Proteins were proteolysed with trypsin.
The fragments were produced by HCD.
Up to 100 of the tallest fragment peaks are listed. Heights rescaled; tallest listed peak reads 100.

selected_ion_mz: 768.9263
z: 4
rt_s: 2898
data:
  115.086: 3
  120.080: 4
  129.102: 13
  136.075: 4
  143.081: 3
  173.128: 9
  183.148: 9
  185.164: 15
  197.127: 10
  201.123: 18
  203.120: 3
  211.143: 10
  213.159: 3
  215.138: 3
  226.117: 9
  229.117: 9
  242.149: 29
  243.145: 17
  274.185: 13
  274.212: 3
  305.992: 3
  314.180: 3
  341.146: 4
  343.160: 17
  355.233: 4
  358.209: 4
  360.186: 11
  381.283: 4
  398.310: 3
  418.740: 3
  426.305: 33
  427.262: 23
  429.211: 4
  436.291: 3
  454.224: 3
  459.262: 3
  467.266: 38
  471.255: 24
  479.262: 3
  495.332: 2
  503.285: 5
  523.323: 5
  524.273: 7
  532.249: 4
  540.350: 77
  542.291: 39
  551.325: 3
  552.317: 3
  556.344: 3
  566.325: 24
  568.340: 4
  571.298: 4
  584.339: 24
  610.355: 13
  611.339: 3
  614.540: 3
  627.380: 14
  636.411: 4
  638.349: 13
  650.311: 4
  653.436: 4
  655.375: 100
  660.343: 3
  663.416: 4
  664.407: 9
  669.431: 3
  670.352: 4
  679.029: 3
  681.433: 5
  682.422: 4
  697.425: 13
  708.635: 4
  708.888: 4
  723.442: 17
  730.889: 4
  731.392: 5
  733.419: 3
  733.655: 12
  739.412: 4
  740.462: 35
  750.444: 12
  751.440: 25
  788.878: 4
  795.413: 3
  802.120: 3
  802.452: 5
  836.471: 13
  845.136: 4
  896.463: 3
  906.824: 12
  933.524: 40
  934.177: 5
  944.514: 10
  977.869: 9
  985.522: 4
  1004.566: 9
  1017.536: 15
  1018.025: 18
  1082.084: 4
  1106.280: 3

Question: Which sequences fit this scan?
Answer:
#1 AAVLWELKKPFSIEEVEVAPPKAHEVR - 99%

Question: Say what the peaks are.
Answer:
ion	m/z
a2	115.09
immonium F	120.08
b2	143.08
b3	242.15
y2	274.19
b4	355.23
y7^2	418.74
int(LWE)	429.21
y8^2	467.27
int(LWEL)	542.29
y10^2	552.32
int(PPKAHE)	660.34
b6	670.35
y24^4	708.64
y24^4 isotope	708.89
y13^2	730.89
y13^2 isotope	731.39
b13-H2O^2	733.42
y6	739.41
y14^2	795.41
y7	836.47
b23^3	845.14
y23^3	906.82
y8	933.52
y24^3	944.51
b17^2	985.52
y9	1004.57
y18^2	1017.54